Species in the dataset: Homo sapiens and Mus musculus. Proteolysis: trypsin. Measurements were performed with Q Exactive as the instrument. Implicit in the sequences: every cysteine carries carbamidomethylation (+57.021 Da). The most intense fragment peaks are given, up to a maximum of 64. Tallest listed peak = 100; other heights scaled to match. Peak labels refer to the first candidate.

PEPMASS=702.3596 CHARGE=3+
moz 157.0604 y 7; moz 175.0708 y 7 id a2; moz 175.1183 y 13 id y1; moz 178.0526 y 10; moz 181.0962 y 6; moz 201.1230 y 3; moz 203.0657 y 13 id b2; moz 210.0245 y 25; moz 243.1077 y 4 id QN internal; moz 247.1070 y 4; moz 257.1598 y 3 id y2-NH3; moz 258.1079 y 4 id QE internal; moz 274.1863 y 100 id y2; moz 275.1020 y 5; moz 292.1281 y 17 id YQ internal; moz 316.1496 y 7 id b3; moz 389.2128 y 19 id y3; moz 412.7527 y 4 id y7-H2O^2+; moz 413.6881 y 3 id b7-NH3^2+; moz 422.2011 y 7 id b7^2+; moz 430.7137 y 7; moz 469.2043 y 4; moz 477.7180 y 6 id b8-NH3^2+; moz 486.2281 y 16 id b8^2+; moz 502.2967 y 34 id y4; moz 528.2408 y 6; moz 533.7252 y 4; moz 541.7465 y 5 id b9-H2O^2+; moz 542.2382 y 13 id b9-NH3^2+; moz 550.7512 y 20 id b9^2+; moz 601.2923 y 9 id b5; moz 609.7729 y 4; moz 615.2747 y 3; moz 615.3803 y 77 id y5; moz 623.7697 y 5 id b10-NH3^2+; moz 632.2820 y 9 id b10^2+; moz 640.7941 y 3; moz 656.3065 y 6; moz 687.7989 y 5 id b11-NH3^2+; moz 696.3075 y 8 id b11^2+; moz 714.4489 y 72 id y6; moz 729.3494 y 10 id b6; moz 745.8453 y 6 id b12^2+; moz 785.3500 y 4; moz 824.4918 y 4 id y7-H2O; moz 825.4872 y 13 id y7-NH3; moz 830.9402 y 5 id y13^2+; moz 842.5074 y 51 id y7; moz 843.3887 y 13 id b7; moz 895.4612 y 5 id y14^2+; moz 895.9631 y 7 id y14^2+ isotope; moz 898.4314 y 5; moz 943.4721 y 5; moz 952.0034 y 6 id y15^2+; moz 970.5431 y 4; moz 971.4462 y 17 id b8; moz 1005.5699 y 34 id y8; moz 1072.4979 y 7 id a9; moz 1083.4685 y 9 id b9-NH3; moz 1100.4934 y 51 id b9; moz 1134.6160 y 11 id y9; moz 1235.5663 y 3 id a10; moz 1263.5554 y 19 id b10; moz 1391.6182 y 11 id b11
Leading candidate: SDLERQNQEYQVLLDVR [firm]
PTMs: none | Chemical formula: C89H145N27O32 | Theoretical neutral mass: 2104.0549 Da | Cleavages seen: 15 of 16 | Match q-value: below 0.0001 | Precursor neutral mass: 2104.057 Da